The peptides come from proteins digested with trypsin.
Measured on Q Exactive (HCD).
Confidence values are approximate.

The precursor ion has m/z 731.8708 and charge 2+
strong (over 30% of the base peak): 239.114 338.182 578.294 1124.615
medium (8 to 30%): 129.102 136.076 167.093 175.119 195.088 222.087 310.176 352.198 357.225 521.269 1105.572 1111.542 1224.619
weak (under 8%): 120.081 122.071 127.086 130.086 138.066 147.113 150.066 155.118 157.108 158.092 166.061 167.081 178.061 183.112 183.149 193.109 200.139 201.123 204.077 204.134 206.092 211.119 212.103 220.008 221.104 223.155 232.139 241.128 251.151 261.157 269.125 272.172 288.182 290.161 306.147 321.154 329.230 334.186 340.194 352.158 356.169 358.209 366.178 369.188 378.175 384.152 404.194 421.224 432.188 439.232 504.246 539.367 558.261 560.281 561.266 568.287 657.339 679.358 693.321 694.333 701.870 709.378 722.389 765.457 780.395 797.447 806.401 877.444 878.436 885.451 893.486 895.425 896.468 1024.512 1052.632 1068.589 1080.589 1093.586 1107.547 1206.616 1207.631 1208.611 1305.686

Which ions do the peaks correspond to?
147.113 y1, 310.176 y2, 521.269 y4, 578.294 y5, 693.321 y6, 806.401 y7, 877.444 y8, 1024.512 y9, 1111.542 y10, 1224.619 y11, 239.114 b2, 352.198 b3, 439.232 b4, 657.339 b6, 885.451 b8, 129.102 y1-H2O, 130.086 y1-NH3, 504.246 y4-NH3, 561.266 y5-NH3, 1206.616 y11-H2O, 221.104 b2-H2O, 334.186 b3-H2O, 421.224 b4-H2O, 568.287 b5-H2O, 211.119 a2, 269.125 internal GPN, 306.147 internal SFA, 338.182 internal HLS, 384.152 internal N[Deamidated]GPN, 432.188 internal GPNY, 120.081 Imm-F, 136.076 Imm-Y

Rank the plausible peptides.
1) THLSFALN[Deamidated]GPNYK (99%)

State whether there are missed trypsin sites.
None were missed.

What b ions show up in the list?
b2, b3, b4, b6 and b8.

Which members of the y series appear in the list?
y1, y2, y4, y5, y6, y7, y8, y9, y10 and y11.